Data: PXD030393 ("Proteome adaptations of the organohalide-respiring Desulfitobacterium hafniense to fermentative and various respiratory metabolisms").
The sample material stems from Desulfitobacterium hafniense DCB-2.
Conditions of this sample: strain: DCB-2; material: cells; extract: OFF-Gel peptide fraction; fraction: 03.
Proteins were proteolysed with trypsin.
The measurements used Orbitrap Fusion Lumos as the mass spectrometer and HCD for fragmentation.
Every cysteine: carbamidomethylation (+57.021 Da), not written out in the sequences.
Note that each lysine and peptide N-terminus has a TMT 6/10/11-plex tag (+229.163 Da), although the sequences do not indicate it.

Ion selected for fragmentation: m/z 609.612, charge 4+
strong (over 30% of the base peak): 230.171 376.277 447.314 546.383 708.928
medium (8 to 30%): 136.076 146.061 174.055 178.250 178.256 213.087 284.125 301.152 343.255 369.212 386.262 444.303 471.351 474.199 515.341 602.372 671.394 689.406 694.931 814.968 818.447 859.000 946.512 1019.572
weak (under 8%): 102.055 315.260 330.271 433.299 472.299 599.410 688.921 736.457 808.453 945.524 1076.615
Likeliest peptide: ITASSEQLKPDAW[Trp->Kynurenin]VAK
Probability correct: 0.90
Mods: oxidation to kynurenine on W13 | Matched intensity: 78% | Cleavages seen: 14 of 15 | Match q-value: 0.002 | Observed mass: 2434.419 Da | Residues whose order the peaks leave open: P10-D11
Fragment ions:
447.314,y2
230.171,intact tag
708.928,b9++
546.383,y3
376.277,y1
602.372,b4
818.447,b6
213.087,int. PD
515.341,b3
946.512,b7
343.255,b1
671.394,b5-H2O
1019.572,y7
689.406,b5
444.303,b2
284.125,int. PDA
474.199,int. PDAW[Trp->Kynurenin]
814.968,b11++
471.351,int. LK
102.055,E immonium
315.260,a1
599.410,int. QLK
688.921,y8++
945.524,b13++
736.457,y4